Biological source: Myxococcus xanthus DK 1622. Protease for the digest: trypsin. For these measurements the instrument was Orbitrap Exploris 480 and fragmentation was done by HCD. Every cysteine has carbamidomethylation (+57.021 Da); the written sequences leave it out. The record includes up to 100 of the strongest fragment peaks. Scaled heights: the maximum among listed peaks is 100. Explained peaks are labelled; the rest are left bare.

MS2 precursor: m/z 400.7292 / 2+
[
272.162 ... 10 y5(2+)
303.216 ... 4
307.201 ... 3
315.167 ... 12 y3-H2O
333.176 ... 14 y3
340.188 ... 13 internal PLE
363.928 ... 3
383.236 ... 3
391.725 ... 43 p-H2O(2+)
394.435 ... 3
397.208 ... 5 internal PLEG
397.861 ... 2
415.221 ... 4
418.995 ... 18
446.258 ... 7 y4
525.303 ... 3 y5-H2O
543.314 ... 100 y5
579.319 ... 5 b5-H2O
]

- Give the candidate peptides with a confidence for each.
  1) EKPLEGK	probable

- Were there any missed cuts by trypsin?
  Missed sites: 0.